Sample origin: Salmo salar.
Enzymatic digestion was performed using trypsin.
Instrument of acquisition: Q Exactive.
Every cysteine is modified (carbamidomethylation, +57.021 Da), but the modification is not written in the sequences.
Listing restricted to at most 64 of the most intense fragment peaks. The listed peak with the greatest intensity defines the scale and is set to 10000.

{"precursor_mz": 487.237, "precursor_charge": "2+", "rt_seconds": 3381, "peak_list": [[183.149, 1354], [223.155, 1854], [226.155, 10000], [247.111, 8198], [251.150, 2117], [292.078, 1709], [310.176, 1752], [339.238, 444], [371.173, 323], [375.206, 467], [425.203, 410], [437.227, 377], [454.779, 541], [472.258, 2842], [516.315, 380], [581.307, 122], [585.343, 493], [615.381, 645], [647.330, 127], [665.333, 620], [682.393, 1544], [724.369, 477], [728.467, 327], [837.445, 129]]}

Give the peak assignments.
ion	m/z
y2 +PM	247.111
y3 +K	375.206
y4 +P	472.258
y5 +L	585.343
y6 +P	682.393
b2 +MC	292.078
internal PK	226.155
internal LPK	339.238
internal CPL	371.173

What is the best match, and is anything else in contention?
MCPLPKPM
Match confidence: high

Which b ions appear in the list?
b2.

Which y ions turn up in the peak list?
y2, y3, y4, y5 and y6.

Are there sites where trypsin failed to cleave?
Count: 0.